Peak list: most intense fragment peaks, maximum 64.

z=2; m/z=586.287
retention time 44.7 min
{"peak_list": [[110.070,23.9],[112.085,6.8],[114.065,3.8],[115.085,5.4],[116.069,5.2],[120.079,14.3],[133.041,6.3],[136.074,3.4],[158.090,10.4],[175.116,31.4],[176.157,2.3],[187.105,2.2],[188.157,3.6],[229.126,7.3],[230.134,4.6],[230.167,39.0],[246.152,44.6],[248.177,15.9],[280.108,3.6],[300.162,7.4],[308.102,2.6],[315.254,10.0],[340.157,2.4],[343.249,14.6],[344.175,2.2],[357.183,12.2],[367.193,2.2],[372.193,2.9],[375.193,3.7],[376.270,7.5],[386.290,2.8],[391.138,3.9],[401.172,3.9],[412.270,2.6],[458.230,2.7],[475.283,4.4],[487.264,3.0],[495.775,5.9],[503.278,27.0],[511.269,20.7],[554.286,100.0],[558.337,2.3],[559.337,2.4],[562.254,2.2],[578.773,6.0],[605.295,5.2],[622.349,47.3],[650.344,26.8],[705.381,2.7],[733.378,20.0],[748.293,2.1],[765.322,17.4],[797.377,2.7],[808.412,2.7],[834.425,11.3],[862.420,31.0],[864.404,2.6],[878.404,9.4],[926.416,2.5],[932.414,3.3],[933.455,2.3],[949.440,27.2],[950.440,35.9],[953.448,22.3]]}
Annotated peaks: 112.085 = imm R-NH3, 120.079 = imm F, 133.041 = imm C(cam), 158.090 = y1-NH3, 175.116 = y1, 229.126 = y2-NH3, 230.167 = intact tag, 246.152 = y2, 315.254 = a1, 343.249 = b1, 357.183 = y3-H2O, 375.193 = y3, 458.230 = y4-CH4SO, 475.283 = a2, 503.278 = b2, 554.286 = parent-CH4SO^2, 605.295 = y5-CH4SO, 622.349 = a3, 650.344 = b3, 733.378 = b4-CH4SO, 765.322 = y6-CH4SO, 797.377 = b4, 862.420 = b5-CH4SO, 926.416 = b5, 933.455 = b6-CH4SO
Candidates:
1) (+229.16)-LC(+57.02)FM(+15.99)EAR 99%
Elemental formula: C47[13C]4H83N12[15N]O14S2 | Calculated monoisotopic mass: 1170.5728 Da | Matched intensity: 64% | Protein match: KIF-binding protein (Kifbp, Q6ZPU9) | Position in protein: 260-266 | Organism: Mus musculus | Stretches of unproven order: none

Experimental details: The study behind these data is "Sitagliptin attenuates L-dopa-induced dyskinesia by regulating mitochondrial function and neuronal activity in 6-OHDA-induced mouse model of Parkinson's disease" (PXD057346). The sample is from Mus musculus. Recorded for this sample: run type: fraction series; material: striatum; mixed conditions: vehicle + L-dopa and sitagliptin + L-dopa; fraction: fraction 01. Proteins were subjected to digestion with trypsin. How were the spectra acquired? On Orbitrap Exploris 240, using HCD.